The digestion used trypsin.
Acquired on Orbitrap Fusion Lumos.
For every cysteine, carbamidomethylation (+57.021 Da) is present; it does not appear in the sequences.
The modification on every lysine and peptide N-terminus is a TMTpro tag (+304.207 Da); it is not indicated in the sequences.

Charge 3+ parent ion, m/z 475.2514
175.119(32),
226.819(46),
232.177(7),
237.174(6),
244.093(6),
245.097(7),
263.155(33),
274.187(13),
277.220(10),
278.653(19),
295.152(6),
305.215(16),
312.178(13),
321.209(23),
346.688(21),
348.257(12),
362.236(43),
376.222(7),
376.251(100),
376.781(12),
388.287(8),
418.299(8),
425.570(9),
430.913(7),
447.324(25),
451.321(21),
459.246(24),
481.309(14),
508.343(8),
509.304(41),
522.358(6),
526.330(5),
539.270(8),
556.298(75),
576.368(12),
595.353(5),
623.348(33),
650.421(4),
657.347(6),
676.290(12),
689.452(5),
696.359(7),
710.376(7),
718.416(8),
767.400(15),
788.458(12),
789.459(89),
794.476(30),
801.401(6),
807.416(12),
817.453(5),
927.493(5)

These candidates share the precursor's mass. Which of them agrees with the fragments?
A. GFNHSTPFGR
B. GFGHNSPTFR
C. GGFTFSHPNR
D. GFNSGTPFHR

It's D: GFNSGTPFHR. Counting the matched b and y ions gives 5 for A, 3 for B, 2 for C and 12 for D.

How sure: confident
Fragment matches: 175.12 y1, 278.65 y4 2+, 295.15 y2-NH3, 305.22 whole tag, 312.18 y2, 362.24 b1, 459.25 y3, 481.31 a2, 509.30 b2, 539.27 y4-NH3, 556.30 y4, 595.35 a3, 623.35 b3, 657.35 y5, 696.36 y6-H2O, 710.38 b4, 767.40 b5, 801.40 y7